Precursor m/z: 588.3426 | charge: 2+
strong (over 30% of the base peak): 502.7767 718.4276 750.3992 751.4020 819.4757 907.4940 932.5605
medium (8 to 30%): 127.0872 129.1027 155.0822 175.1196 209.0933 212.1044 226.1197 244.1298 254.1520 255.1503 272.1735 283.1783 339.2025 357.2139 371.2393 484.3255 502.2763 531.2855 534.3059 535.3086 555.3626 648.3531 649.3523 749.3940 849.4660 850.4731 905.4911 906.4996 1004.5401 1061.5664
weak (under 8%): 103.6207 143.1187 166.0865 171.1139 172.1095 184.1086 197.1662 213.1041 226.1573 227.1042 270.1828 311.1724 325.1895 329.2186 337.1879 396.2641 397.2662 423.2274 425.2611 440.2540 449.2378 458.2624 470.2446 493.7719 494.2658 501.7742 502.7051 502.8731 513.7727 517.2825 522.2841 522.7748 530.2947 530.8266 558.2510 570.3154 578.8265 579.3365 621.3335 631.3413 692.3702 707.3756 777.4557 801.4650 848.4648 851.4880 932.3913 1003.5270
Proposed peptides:
#1 DKLTYAIVPR (good)
Modified residues: none; Calculated mass: 1174.6710 Da; Precursor error: -0.3 ppm; Intensity explained: 35%; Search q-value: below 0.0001; From protein: Sulfite reductase, assimilatory-type (DVU_1597, Q05805); Neutral mass: 1174.671 Da; Order not shown by the fragments: none
Identified fragments: 175.1196: y1; 226.1197: b2-H2O; 227.1042: b2-NH3; 244.1298: b2; 272.1735: y2; 329.2186: a3; 339.2025: b3-H2O; 357.2139: b3; 371.2393: y3; 440.2540: b4-H2O; 449.2378: int. LTYA; 458.2624: b4; 484.3255: y4; 530.8266: y9^2; 555.3626: y5; 579.3365: parent-H2O^2; 692.3702: b6; 718.4276: y6; 801.4650: y7-H2O; 819.4757: y7; 932.5605: y8
Likely also present: LGPGVTNPYVR (2+, m/z 586.83): 171.1139: b2; 325.1895: b4; 534.3059: y4; 648.3531: y5; 749.3940: y6; 848.4648: y7; 905.4911: y8

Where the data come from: Organisms in this study: Nitratidesulfovibrio vulgaris str. Hildenborough and Methanococcus maripaludis S2. Recorded for this sample: material: whole cells; medium: CCMA medium, anaerobic, 37 °C; time: stationary phase. Enzyme used for proteolysis: trypsin. Peptides were fragmented with HCD and the spectra were recorded on Orbitrap Exploris 480.